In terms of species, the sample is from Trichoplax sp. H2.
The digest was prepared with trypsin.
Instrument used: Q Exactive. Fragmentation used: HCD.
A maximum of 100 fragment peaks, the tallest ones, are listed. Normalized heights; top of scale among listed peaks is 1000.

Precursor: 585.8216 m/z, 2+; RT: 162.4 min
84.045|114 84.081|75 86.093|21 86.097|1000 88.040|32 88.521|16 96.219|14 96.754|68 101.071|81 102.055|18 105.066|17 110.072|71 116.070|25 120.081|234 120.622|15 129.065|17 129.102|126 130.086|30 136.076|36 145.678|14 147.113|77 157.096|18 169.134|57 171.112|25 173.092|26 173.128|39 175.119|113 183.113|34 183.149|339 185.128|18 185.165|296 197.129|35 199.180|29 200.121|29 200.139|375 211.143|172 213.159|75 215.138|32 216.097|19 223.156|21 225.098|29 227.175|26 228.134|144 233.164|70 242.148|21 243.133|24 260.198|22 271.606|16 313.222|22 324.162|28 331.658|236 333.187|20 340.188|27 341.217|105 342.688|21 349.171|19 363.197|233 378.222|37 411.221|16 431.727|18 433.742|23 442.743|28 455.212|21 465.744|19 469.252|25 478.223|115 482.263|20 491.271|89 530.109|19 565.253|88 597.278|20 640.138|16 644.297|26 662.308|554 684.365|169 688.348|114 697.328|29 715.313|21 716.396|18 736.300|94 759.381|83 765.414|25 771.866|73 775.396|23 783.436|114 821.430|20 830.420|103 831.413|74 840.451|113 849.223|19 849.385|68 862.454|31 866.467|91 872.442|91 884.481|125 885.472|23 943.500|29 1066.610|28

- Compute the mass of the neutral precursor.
  1169.629 Da, which is the difference m/z − 1.00728 multiplied by 2.

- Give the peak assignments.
  imm. L/I at 86.10, a2 at 200.14, b2 at 228.13, y1-H2O at 129.10, y4 at 478.22, imm. E-H2O at 84.05, y6 at 688.35, b3 at 341.22, y8 at 830.42, y7 at 759.38, y1 at 147.11, imm. K-NH3 at 84.08, imm. D at 88.04, y1-NH3 at 130.09, y9 at 943.50, int PIE at 340.19, a3 at 313.22, int PIED at 455.21, y3 at 349.17, imm. E at 102.06, int APIE at 411.22

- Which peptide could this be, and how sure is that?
  NLLAAPIEDSK (very strong)
Likely also present: IGRIEDVTPIPSDSTR, 3+, precursor 585.98. Ions: b2 at 171.11, y1 at 175.12, y3 at 363.20, y5 at 565.25, y6 at 662.31, b6 at 684.37, y7 at 775.40, b7 at 783.44, y8 at 872.44, b8 at 884.48